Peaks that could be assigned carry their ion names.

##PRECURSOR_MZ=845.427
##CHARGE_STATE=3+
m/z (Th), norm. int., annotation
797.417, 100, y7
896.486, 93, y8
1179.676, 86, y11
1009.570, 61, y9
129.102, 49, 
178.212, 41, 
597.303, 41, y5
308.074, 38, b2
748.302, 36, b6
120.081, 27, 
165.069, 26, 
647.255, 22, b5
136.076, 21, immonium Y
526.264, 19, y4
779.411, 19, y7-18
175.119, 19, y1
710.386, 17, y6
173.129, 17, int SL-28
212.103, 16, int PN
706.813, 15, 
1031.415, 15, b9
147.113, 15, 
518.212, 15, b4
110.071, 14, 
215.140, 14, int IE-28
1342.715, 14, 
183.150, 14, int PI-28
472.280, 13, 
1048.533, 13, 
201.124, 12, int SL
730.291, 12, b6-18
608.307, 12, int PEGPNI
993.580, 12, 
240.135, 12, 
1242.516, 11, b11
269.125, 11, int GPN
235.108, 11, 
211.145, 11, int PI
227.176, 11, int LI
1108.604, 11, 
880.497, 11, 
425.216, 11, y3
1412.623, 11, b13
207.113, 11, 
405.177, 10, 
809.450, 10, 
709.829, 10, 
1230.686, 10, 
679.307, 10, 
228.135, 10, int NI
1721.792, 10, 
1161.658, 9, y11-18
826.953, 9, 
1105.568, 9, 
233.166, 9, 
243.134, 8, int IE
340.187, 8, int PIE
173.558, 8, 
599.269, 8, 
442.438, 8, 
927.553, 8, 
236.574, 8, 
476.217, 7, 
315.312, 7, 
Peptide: M[+15.9949]C[+57.0215]PIETPEGPNIGLIVSLATYSR
ID confidence: secure
Alternative assignments: nothing close
Elemental formula: C110H180N28O36S2 | Calculated monoisotopic mass: 2533.2556 Da | Share of listed intensity explained: 65% | Bonds covered: 16 of 22 | Measured neutral mass: 2533.259 Da | Order not shown by the fragments: M1-C2, P3-I4, P7-G9, P10-N11, Y21-S22

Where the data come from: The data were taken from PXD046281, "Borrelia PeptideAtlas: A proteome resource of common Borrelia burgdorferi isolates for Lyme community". The sample was taken from Borreliella burgdorferi. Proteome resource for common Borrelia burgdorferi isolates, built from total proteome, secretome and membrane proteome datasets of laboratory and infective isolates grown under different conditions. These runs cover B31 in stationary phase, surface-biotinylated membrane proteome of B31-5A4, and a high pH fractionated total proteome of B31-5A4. Sample details: run type: fraction series; strain: B31-5A4; extract: total proteome, high pH reversed-phase fractionation; fraction: fraction 10.